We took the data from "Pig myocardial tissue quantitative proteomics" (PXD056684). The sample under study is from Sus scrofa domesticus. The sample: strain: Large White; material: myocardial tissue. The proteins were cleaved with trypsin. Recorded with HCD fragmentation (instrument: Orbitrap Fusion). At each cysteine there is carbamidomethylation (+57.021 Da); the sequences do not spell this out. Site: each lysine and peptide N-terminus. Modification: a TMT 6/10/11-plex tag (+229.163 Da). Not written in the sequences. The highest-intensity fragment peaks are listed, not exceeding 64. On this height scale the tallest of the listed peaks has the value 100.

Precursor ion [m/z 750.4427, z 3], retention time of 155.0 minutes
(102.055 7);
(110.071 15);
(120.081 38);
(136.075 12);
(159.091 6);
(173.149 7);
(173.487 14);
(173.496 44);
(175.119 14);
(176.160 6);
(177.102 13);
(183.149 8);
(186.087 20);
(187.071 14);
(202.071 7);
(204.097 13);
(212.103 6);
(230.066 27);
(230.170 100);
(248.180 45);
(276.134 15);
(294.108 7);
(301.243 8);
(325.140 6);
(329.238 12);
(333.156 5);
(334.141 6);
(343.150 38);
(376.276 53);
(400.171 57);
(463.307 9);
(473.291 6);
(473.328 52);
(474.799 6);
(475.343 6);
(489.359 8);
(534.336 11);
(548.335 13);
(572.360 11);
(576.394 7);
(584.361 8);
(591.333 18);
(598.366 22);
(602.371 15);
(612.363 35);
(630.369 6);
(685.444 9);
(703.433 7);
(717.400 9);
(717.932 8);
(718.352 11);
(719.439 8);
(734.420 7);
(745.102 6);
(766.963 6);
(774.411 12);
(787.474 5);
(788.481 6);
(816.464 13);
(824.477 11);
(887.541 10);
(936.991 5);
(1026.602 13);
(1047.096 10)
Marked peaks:
y1	376.276
y2	473.328
y3	602.371
y4	717.400
y5	816.464
y7	1026.602
b1	329.238
b3	591.333
b4++	474.799
b5++	548.335
b6++	612.363
b9++	766.963
b10++	824.477
y3-H2O	584.361
a1	301.243
immonium E	102.055
immonium F	120.081
intact tag	230.170
Interpretation: VFDKFQPLVDEPK
ID confidence: confident
Molecular formula: C98[13C]12H172N19[15N]3O27
Monoisotopic mass: 2248.3076 Da
Error: -0.6 ppm
Bonds covered: 10 of 12
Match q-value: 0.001
Observed mass: 2248.306 Da
Cleavage: one end was not made by the enzyme
Order not shown by the fragments: F2-D3, P7-L8